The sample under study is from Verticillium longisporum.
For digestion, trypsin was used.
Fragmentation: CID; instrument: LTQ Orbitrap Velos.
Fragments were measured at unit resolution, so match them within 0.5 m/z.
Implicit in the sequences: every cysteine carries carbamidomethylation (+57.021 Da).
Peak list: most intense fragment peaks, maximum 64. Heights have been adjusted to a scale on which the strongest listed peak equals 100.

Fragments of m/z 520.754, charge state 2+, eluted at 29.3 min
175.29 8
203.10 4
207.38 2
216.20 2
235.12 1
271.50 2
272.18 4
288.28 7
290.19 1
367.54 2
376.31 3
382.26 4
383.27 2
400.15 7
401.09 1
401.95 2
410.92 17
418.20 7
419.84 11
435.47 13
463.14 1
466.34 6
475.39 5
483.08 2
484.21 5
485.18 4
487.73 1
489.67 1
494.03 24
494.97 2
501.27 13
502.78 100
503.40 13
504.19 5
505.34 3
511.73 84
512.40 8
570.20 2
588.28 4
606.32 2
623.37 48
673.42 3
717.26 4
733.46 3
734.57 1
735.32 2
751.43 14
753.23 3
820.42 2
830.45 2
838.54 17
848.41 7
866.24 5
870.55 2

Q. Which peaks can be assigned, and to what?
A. 288.28 (y2), 435.47 (y3), 623.37 (y5), 751.43 (y6), 376.31 (y6(2+)), 838.54 (y7), 419.84 (y7(2+)), 203.10 (b2), 290.19 (b3), 418.20 (b4), 753.23 (b7), 733.46 (y6-H2O), 410.92 (y7-H2O(2+)), 272.18 (b3-H2O), 400.15 (b4-H2O), 501.27 (b5-H2O), 588.28 (b6-H2O), 735.32 (b7-H2O), 848.41 (b8-H2O), 511.73 (parent-H2O(2+)), 734.57 (y6-H2O M+1)

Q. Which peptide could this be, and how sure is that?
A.
1. DSSQTSFLR [almost certain]

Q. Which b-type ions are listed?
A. b2, b3, b4 and b7.

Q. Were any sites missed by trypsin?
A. The peptide contains none.

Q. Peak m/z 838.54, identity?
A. Ion: y7. m/z: 838.54. Corresponds to the last 7 residues (SQTSFLR), charge 1+.

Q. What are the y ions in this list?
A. y2, y3, y5, y6 and y7.